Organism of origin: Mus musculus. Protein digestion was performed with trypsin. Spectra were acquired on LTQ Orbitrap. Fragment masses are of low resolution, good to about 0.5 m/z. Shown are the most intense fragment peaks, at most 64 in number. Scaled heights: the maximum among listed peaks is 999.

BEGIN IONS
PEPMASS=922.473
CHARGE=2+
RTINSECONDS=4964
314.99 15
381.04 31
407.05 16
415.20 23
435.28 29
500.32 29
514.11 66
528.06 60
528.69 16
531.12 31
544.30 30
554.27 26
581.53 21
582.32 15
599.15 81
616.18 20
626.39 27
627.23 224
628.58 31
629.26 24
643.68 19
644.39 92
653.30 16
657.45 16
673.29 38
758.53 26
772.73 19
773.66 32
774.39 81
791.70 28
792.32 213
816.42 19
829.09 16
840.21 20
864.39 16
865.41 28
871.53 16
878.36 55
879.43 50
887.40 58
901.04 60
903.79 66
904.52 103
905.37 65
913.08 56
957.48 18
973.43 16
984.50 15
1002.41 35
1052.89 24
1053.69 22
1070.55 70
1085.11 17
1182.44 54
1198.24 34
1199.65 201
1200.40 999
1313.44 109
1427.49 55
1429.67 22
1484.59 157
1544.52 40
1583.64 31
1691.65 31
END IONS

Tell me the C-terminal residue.
K (lysine).

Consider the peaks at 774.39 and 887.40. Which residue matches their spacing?
The gap amounts to 113.01; the matching residue is leucine or isoleucine (L/I) at residue mass 113.08.

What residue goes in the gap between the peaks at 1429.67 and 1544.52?
Taking the difference yields 114.85, in agreement with aspartate (D), residue mass 115.03.

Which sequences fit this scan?
* LFVGNLPTDITEEDFK[+6.0201]	0.99

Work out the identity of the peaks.
1200.40: y10
627.23: b6-NH3
792.32: y14 2+
1484.59: y13
1313.44: y11
644.39: b6
774.39: y6
1070.55: b10
514.11: b5-NH3
887.40: y7
1427.49: y12
1182.44: y10-H2O
1544.52: b14
673.29: y5
1002.41: y8
1691.65: b15
531.12: b5
1583.64: y14
544.30: y4
626.39: b6-H2O
415.20: y3
1429.67: b13
957.48: b9